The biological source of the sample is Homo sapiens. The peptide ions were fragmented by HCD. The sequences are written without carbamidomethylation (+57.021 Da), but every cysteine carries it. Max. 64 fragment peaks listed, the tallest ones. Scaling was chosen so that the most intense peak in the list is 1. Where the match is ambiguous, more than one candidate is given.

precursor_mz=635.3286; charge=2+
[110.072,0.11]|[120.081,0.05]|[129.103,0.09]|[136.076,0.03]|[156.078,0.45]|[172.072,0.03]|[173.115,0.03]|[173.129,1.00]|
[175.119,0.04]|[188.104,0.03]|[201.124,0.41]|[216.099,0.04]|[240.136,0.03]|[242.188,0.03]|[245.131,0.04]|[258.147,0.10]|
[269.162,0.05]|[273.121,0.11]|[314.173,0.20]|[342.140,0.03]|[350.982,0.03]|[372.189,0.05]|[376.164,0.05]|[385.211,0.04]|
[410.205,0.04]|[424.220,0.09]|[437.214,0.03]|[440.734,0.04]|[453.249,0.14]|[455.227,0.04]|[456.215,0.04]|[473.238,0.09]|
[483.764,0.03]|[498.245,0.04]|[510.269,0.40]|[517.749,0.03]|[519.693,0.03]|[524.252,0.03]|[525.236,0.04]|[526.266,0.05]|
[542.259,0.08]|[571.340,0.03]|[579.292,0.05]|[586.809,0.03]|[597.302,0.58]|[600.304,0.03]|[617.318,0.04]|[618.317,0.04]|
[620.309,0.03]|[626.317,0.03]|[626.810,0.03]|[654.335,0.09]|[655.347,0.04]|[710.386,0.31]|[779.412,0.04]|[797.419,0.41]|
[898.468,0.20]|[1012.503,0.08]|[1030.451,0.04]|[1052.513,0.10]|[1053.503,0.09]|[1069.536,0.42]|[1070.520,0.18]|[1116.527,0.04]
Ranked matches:
#1 SLGNTSLSGPSIH (very strong, 99%)
PTMs: none; Chemical formula: C53H88N16O20; Calculated monoisotopic mass: 1268.6361 Da; Precursor mass error: +5.2 ppm; Explained intensity: 77%; Backbone bonds with an ion: 10 of 12; Protein: PSME3-interacting protein (PSME3IP1, Q9GZU8); Position in protein: 189-201; Neutral mass: 1268.643 Da; Residues whose order the peaks leave open: S1-L2, P10-S11
Ions assigned: imm. H = 110.072 | y1+ = 156.078 | internal-GN = 172.072 | a2+ = 173.129 | internal-NT-CO = 188.104 | b2+ = 201.124 | internal-NT = 216.099 | b3-H2O+ = 240.136 | b3+ = 258.147 | y2+ = 269.162 | internal-GNT = 273.121 | b4+ = 372.189 | y9-H2O++ = 440.734 | y4+ = 453.249 | b5-H2O+ = 455.227 | b5-NH3+ = 456.215 | b5+ = 473.238 | y10-NH3++ = 498.245 | y5+ = 510.269 | y11-H2O++ = 526.266 | b6-H2O+ = 542.259 | y6-H2O+ = 579.292 | y6+ = 597.302 | precursor-H2O++ = 626.317 | precursor-NH3++ = 626.810 | b7-H2O+ = 655.347 | y7+ = 710.386 | y8-H2O+ = 779.412 | y8+ = 797.419 | y9+ = 898.468 | y10+ = 1012.503 | y11-NH3+ = 1052.513 | y11+ = 1069.536